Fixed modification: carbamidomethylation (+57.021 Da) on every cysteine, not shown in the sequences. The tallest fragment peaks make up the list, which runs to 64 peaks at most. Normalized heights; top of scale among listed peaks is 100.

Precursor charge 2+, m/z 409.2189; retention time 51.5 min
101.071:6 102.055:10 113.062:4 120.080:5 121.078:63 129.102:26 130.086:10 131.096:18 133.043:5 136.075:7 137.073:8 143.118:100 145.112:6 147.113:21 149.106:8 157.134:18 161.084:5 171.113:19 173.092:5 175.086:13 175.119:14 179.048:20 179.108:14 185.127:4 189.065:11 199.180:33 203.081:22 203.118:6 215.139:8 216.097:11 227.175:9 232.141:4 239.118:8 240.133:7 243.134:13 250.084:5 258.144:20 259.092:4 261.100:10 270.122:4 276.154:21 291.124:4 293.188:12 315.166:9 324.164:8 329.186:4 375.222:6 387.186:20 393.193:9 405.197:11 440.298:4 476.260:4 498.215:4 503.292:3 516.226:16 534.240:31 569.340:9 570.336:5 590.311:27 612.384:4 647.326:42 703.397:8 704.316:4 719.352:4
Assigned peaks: 147.113 (y1 +K); 276.154 (y2 +E); 405.197 (y3 +E); 534.240 (y4 +E); 647.326 (y5 +I); 324.164 (y5²⁺); 171.113 (b2 +GL); 129.102 (y1-H2O); 130.086 (y1-NH3); 258.144 (y2-H2O); 387.186 (y3-H2O); 516.226 (y4-H2O); 315.166 (y5-H2O²⁺); 143.118 (a2); 102.055 (imm(E))
Shortlist:
#1 GLIEEEK (prob. 0.50)
#2 GLLEEEK (prob. 0.50)

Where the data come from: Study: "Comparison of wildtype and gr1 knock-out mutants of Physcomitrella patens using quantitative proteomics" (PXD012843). In terms of species, the sample is from Physcomitrium patens. Sample conditions: material: protonema; treatment: low light; mixed genotypes: wild type background (plastid roGFP2 sensor line) and gr1 knockout. The digestion used trypsin. Tandem mass spectra were obtained on Q Exactive by means of HCD fragmentation.